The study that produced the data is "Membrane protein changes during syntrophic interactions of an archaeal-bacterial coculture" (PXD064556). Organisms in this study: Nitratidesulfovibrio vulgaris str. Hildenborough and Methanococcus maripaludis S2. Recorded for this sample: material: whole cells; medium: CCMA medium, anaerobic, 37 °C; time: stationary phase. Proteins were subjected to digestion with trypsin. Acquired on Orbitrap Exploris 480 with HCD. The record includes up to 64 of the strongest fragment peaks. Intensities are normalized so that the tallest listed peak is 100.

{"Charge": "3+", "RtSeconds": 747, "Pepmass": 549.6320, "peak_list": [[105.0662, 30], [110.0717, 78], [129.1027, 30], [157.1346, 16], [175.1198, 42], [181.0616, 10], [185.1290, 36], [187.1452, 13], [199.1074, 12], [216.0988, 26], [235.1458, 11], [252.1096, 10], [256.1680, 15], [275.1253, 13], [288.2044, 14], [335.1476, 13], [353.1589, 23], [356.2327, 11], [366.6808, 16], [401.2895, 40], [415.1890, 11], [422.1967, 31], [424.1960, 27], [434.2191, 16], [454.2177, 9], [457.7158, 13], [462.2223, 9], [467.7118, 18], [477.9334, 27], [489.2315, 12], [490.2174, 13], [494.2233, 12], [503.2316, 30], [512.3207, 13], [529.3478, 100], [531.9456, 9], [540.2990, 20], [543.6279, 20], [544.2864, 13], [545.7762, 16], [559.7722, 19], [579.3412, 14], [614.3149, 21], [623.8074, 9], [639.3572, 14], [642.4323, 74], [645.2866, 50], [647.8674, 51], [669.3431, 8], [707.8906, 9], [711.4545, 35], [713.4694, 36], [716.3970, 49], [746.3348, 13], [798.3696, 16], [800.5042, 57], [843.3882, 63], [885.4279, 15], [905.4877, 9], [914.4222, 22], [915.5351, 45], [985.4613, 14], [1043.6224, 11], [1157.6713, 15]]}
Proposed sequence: SQHHNKDSALQILR
Chance of being right: 0.99
Alternatives: -
Mods: none; Monoisotopic mass: 1645.8649 Da; Intensity explained: 65%; Backbone bonds with an ion: 12 of 13; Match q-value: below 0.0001; Source protein: Peptide chain release factor 2 (prfB, Q72AX9); Species: Nitratidesulfovibrio vulgaris; Measured neutral mass: 1645.874 Da; Order not fixed by the main ion series: S1-Q2
Explained peaks: 175.12: y1+, 288.20: y2+, 401.29: y3+, 529.35: y4+, 642.43: y5+, 713.47: y6+, 800.50: y7+, 915.54: y8+, 1043.62: y9+, 1157.67: y10+, 579.34: y10++, 647.87: y11++, 716.40: y12++, 477.93: y12+++, 216.10: b2+, 353.16: b3+, 490.22: b4+, 366.68: b6++, 424.20: b7++, 467.71: b8++, 503.23: b9++, 559.77: b10++, 623.81: b11++, 512.32: y4-NH3+, 639.36: y11-NH3++, 707.89: y12-NH3++, 335.15: b3-H2O+, 415.19: b7-H2O++, 494.22: b9-H2O++, 462.22: a4+, 543.63: parent-H2O+++, 157.13: int. AL-CO, 185.13: int. AL, 252.11: int. HN, 275.13: int. HH, 110.07: H immonium